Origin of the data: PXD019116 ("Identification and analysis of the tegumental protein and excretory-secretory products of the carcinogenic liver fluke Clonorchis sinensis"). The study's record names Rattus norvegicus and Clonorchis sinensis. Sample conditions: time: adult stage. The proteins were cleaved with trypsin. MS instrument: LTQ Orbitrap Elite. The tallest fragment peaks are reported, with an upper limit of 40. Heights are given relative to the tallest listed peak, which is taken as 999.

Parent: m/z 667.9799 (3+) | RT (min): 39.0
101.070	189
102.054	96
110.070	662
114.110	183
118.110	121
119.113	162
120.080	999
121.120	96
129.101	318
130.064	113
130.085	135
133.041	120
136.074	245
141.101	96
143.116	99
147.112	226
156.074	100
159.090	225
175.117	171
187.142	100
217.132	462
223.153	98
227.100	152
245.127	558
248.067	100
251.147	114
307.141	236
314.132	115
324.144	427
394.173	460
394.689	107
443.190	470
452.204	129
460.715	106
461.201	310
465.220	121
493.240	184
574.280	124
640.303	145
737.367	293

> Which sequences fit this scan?
  HWHIVDDQSFPFVSC[Carbamidomethyl]K | high

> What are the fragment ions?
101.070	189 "imm(Q)"
102.054	96 "unknown"
110.070	662 "imm(H)"
114.110	183 "unknown"
118.110	121 "unknown"
119.113	162 "unknown"
120.080	999 "imm(F)"
121.120	96 "unknown"
129.101	318 "y1-H2O+"
130.064	113 "unknown"
130.085	135 "y1-NH3+"
133.041	120 "imm(C(cam))"
136.074	245 "unknown"
141.101	96 "unknown"
143.116	99 "unknown"
147.112	226 "y1+"
156.074	100 "unknown"
159.090	225 "imm(W)"
175.117	171 "unknown"
187.142	100 "unknown"
217.132	462 "int. FP-CO"
223.153	98 "int. HI-CO"
227.100	152 "unknown"
245.127	558 "int. FP"
248.067	100 "int. SC[Carbamidomethyl]"
251.147	114 "int. HI"
307.141	236 "y2+"
314.132	115 "unknown"
324.144	427 "b2+"
394.173	460 "y3+"
394.689	107 "b6++"
443.190	470 "b3-H2O+"
452.204	129 "b7++"
460.715	106 "unknown"
461.201	310 "b3+"
465.220	121 "unknown"
493.240	184 "y4+"
574.280	124 "b4+"
640.303	145 "y5+"
737.367	293 "y6+"

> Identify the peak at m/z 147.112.
m/z 147.112 corresponds to y1+, i.e. the last residue (K), charge 1+.

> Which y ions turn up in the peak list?
y1, y2, y3, y4, y5 and y6.

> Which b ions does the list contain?
b2, b3, b4, b6 and b7.

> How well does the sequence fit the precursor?
The calculated m/z comes out at 667.9807, for an error of -1.2 ppm.